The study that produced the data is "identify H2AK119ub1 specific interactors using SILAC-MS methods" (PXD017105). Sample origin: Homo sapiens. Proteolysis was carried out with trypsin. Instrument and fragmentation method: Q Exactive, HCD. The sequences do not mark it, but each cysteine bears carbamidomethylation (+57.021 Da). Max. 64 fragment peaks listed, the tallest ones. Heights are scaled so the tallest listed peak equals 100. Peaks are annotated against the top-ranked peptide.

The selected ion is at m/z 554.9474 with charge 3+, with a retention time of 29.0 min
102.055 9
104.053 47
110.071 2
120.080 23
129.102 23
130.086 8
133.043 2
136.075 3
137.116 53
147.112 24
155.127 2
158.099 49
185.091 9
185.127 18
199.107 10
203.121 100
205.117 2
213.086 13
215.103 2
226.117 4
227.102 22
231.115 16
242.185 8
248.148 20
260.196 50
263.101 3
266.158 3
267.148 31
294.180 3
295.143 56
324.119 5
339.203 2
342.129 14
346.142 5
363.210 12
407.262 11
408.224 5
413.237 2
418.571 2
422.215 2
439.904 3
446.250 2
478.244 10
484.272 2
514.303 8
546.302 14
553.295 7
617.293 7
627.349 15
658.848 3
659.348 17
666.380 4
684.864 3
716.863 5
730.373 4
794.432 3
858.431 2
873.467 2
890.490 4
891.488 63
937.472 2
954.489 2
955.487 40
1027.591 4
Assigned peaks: 203.121 [a(2)] | 891.488 [y(8)-CH4SO] | 104.053 [immonium M] | 955.487 [y(8)] | 185.127 [y(1)] | 659.348 [y(11)++] | 231.115 [b(2)] | 627.349 [y(11)-CH4SO++] | 342.129 [internal-DPE] | 546.302 [y(9)++] | 363.210 [internal-PEK[+8.0142]] | 478.244 [y(8)++] | 102.055 [immonium E] | 514.303 [y(9)-CH4SO++] | 617.293 [y(5)] | 553.295 [y(5)-CH4SO] | 716.863 [y(12)++] | 346.142 [b(3)] | 324.119 [internal-DPE-H2O] | 666.380 [y(6)-CH4SO] | 1027.591 [y(9)-CH4SO] | 730.373 [y(6)] | 439.904 [y(11)+++] | 684.864 [y(12)-CH4SO++] | 794.432 [y(7)-CH4SO] | 446.250 [y(8)-CH4SO++] | 937.472 [y(8)-H2O] | 339.203 [internal-PQL] | 858.431 [y(7)] | 413.237 [y(3)]
Best hit: MVDPEK[+8.0142]PQLGM[+15.9949]IDR[+10.0083], probability 99%
Modifications: a heavy SILAC label on K6, oxidation on M11 and a heavy SILAC label on R14; Calculated monoisotopic mass: 1661.8236 Da; Cleavages seen: 9 of 13; From protein: Poly [ADP-ribose] polymerase 1 (PARP1, P09874); Location: 143-156; Protein's organism: Homo sapiens; Precursor neutral mass: 1661.820 Da